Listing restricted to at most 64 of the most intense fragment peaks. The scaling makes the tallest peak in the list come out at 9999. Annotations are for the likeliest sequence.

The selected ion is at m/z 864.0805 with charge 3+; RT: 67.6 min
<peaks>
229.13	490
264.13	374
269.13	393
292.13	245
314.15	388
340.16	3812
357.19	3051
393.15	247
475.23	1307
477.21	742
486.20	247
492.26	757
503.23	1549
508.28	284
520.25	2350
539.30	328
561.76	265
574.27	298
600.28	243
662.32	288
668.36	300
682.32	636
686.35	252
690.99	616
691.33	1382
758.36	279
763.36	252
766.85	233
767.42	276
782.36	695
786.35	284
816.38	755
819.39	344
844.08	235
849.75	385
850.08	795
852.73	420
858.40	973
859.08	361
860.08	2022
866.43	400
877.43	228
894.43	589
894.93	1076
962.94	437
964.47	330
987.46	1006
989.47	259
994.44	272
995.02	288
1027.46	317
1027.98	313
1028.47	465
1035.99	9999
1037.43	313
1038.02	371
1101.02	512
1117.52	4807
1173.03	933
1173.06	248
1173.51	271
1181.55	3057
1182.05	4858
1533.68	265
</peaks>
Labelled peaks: y4 (508.28) | y5 +C[Propionamide] (682.32) | y6 +H (819.39) | y12^2 (766.85) | y13^2 +V (816.38) | y15^2 +GV (894.43) | y16^2 +W (987.46) | y17^2 +P (1035.99) | y18^2 +Y (1117.52) | y19^2 +Q (1181.55) | b2 +AR[Deamidated] (229.13) | b3 +Q (357.19) | b4 +Y (520.25) | b19^2 (1173.03) | b3-NH3 (340.16) | b4-NH3 (503.23) | b5-NH3 (600.28) | b6-NH3 (786.35) | b15-H2O^2 (877.43) | a4 (492.26) | parent-NH3^3 (858.40) | int QY-CO (264.13) | int QY (292.13) | int PWGVV (539.30) | y15^2 M+1 (894.93) | y19^2 M+1 (1182.05)
Suggested sequence: AR[Deamidated]QYPWGVVQVENENHC[Propionamide]DFVK (good)
PTMs: citrullination on R2 and propionamide on C17
Molecular formula: C115H168N32O35S
Error: +4.9 ppm
Cleavages seen: 11 of 20
Order not fixed by the main ion series: A1-R2, G7-V8, Q10-N15, D18-F19, V20-K21

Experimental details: The sample is from Homo sapiens. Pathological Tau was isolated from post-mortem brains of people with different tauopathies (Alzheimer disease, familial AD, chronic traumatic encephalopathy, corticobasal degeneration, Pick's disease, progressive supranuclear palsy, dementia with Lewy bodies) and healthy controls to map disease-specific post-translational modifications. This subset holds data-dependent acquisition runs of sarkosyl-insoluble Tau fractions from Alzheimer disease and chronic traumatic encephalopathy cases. The sample: material: cerebral cortex; clinical group: Alzheimer disease; extract: sarkosyl-insoluble fraction. Proteins were digested with trypsin. Instrument = timsTOF Pro.